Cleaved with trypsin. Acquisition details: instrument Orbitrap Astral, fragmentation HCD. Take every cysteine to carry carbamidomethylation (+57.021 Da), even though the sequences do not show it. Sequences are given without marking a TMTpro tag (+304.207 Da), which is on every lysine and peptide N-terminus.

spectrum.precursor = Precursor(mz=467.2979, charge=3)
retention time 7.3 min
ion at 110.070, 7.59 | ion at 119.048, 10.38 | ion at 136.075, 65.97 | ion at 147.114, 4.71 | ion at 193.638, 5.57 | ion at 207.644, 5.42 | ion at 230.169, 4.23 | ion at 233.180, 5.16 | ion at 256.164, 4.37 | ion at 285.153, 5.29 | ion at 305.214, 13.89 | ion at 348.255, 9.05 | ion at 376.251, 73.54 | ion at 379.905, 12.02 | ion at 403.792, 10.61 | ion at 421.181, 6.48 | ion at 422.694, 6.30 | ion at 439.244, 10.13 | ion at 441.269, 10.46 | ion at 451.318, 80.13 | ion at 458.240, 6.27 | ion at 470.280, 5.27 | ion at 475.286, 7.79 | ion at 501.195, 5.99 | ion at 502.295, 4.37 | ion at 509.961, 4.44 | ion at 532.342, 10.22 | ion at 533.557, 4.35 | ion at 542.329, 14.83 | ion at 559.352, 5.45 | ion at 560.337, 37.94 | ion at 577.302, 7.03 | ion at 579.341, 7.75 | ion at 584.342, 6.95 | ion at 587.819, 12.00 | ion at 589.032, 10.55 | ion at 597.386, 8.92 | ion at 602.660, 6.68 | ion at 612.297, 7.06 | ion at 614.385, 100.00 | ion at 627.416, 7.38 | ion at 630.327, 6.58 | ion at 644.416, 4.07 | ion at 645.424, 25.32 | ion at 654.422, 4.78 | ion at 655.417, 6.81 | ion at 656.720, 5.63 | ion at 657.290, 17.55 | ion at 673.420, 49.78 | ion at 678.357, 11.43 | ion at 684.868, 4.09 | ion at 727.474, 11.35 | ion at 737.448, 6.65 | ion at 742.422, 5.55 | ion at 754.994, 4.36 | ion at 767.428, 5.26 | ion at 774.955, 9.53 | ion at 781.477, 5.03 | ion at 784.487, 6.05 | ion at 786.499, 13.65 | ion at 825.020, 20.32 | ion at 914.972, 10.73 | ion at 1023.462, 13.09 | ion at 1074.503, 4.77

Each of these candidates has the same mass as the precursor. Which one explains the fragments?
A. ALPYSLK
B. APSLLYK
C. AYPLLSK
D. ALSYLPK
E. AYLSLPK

Choice B, APSLLYK.

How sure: 95%
Assignments: 136.075 -> imm Y | 305.214 -> whole tag | 348.255 -> a1 | 376.251 -> b1 | 451.318 -> y1 | 532.342 -> a3 | 542.329 -> b3-H2O | 560.337 -> b3 | 614.385 -> y2 | 645.424 -> a4 | 655.417 -> b4-H2O | 673.420 -> b4 | 727.474 -> y3 | 786.499 -> b5